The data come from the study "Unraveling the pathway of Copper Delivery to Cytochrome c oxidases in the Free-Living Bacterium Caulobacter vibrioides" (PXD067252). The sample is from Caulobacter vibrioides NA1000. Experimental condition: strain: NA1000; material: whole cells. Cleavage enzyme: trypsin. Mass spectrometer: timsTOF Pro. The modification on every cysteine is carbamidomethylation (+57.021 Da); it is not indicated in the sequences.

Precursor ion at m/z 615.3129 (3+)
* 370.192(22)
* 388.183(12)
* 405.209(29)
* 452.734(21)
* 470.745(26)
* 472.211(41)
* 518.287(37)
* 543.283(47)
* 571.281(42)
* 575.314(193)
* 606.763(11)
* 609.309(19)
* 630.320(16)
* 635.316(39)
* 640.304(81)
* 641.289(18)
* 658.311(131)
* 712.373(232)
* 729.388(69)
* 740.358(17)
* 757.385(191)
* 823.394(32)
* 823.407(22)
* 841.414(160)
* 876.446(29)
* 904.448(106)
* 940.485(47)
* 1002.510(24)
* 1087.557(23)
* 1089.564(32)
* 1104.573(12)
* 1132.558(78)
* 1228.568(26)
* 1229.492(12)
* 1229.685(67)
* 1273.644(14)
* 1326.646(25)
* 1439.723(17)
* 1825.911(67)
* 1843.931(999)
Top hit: RDEAVSVFVEHGLTER, probability 99%
Explained intensity: 89% | Cleavages seen: 10 of 15 | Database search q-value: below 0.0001 | Protein match: Uncharacterized protein (CCNA_01260, A0A0H3C639) | Location: 54-69 | Observed mass: 1842.917 Da
Matched peaks: 370.192 b7-H2O^2, 388.183 y3-NH3, 405.209 y3, 452.734 b8^2, 470.745 y8^2, 472.211 b4, 518.287 y4, 571.281 b5, 575.314 y5, 609.309 p-H2O^3, 630.320 a6, 635.316 b11^2, 640.304 b6-H2O, 641.289 b6-NH3, 658.311 b6, 712.373 y6, 729.388 a7, 740.358 b7-NH3, 757.385 b7, 823.407 y7-H2O, 841.414 y7, 904.448 b8, 940.485 y8, 1087.557 y9, 1104.573 a10, 1132.558 b10, 1273.644 y11, 1326.646 b12, 1439.723 b13, 1843.931 p